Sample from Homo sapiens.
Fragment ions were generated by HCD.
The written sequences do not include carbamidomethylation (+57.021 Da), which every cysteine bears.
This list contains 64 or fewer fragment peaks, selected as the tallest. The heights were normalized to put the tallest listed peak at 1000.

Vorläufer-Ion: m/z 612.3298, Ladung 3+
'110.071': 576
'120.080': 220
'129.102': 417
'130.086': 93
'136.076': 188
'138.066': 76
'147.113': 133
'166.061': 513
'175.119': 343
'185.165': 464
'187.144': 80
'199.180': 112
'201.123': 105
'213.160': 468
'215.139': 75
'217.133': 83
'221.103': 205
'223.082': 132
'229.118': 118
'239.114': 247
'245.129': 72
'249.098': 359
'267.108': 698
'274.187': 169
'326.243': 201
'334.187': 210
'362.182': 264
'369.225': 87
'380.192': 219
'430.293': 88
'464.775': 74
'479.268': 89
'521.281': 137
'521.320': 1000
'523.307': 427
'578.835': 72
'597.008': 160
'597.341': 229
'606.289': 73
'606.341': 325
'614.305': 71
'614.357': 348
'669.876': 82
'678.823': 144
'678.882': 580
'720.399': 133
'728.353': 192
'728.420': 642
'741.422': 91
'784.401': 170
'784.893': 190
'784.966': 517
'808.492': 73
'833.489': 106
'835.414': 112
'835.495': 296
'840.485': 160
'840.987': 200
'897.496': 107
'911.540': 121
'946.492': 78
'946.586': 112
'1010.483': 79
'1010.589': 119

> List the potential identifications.
HELVEADIAVQAERVR - 0.99

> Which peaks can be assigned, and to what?
m/z 175.119: y1+
m/z 274.187: y2+
m/z 430.293: y3+
m/z 464.775: y8++
m/z 521.320: y9++
m/z 578.835: y10++
m/z 614.357: y11++
m/z 678.882: y12++
m/z 728.420: y13++
m/z 267.108: b2+
m/z 380.192: b3+
m/z 479.268: b4+
m/z 741.422: y6-NH3+
m/z 840.485: y7-NH3+
m/z 669.876: y12-H2O++
m/z 249.098: b2-H2O+
m/z 362.182: b3-H2O+
m/z 239.114: a2+
m/z 606.341: parent-H2O+++
m/z 110.071: Imm-H

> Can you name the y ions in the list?
y1, y2, y3, y8, y9, y10, y11, y12 and y13.

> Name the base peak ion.
The peak at m/z 521.320 is assigned to y9++, which represents the last 9 residues (IAVQAERVR), charge 2+.

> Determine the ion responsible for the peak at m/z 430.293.
That's y3+ at m/z 430.293, in other words the last 3 residues (RVR), charge 1+.

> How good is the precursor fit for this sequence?
That is an error of -1.2 ppm, since the calculated m/z is 612.3305.